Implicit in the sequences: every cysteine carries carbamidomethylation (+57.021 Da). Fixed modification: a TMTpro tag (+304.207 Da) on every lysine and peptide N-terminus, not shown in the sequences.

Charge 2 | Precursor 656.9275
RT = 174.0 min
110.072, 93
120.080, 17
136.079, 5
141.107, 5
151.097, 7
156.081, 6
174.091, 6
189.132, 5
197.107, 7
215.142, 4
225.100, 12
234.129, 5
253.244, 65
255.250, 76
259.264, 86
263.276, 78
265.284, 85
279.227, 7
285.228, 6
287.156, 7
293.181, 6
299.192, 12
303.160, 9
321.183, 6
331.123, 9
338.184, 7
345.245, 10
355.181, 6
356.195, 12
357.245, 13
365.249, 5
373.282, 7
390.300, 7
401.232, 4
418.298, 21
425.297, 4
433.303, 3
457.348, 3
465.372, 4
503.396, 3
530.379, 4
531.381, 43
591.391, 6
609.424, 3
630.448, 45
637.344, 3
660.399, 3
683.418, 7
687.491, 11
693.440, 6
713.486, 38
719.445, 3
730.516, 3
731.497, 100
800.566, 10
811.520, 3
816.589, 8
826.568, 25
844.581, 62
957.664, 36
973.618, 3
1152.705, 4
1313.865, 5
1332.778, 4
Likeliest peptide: ILVTLLHSL (0.99)
Modified residues: only the fixed ones
Elemental formula: C56[13C]7H110N12[15N]2O15
Monoisotopic mass: 1311.8451 Da
Precursor mass error: -3.5 ppm
Precursor neutral mass: 1311.840 Da
Termini: one end was not made by the enzyme
Order not fixed by the main ion series: H7-L9
Identified fragments:
110.072, 93 <imm. H>
120.080, 17 <?>
136.079, 5 <?>
141.107, 5 <?>
151.097, 7 <?>
156.081, 6 <?>
174.091, 6 <?>
189.132, 5 <?>
197.107, 7 <?>
215.142, 4 <?>
225.100, 12 <internal-HS>
234.129, 5 <?>
253.244, 65 <?>
255.250, 76 <?>
259.264, 86 <?>
263.276, 78 <?>
265.284, 85 <?>
279.227, 7 <?>
285.228, 6 <?>
287.156, 7 <?>
293.181, 6 <?>
299.192, 12 <?>
303.160, 9 <?>
321.183, 6 <?>
331.123, 9 <?>
338.184, 7 <y3-H2O>
345.245, 10 <?>
355.181, 6 <?>
356.195, 12 <y3>
357.245, 13 <?>
365.249, 5 <?>
373.282, 7 <?>
390.300, 7 <a1>
401.232, 4 <?>
418.298, 21 <b1>
425.297, 4 <?>
433.303, 3 <?>
457.348, 3 <?>
465.372, 4 <?>
503.396, 3 <?>
530.379, 4 <?>
531.381, 43 <b2>
591.391, 6 <?>
609.424, 3 <?>
630.448, 45 <b3>
637.344, 3 <?>
660.399, 3 <?>
683.418, 7 <?>
687.491, 11 <?>
693.440, 6 <?>
713.486, 38 <b4-H2O>
719.445, 3 <?>
730.516, 3 <?>
731.497, 100 <b4>
800.566, 10 <?>
811.520, 3 <?>
816.589, 8 <a5>
826.568, 25 <b5-H2O>
844.581, 62 <b5>
957.664, 36 <b6>
973.618, 3 <?>
1152.705, 4 <?>
1313.865, 5 <?>
1332.778, 4 <?>

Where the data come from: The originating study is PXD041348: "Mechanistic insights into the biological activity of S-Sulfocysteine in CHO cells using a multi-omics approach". Taxonomy: Cricetulus griseus. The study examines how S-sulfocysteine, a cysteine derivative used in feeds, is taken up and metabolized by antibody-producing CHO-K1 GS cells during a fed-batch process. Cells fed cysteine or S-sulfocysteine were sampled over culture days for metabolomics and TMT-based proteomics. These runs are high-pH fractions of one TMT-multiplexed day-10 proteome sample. Enzyme used for proteolysis: trypsin. Acquired on timsTOF Pro.